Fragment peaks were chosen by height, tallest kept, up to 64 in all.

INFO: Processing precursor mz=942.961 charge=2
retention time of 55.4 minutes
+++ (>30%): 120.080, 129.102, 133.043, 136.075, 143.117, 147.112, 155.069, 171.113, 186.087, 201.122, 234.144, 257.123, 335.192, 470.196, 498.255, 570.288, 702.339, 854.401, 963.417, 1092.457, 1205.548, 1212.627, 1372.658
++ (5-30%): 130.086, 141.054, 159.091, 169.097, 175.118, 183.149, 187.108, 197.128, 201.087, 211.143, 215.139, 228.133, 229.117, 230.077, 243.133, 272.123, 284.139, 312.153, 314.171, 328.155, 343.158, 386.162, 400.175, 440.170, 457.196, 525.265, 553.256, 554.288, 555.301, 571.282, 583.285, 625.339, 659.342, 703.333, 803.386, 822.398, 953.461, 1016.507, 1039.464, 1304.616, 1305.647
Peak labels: 147.112 [y1]; 625.339 [y5]; 1016.507 [y8]; 1212.627 [y10]; 1372.658 [y11]; 171.113 [b2]; 129.102 [y1-H2O]; 130.086 [y1-NH3]; 143.117 [a2]; 312.153 [internal PVD]; 343.158 [internal IND]; 659.342 [internal PVDYLA]; 133.043 [C(cam) immonium]; 136.075 [Y immonium]
Top candidate: GINDLC[+57.0215]PVDYLAYMLK [strong, 90%]
Modifications: carbamidomethylation on C6 | Calculated mass: 1883.9161 Da | Bond coverage: 6 of 15 | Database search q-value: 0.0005 | Neutral mass: 1883.907 Da | Specificity: one end was not made by the enzyme

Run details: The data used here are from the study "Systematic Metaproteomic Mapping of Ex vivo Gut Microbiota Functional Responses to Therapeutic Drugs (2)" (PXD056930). The enzyme used for digestion was trypsin. Data were collected with HCD fragmentation on Orbitrap Exploris 480.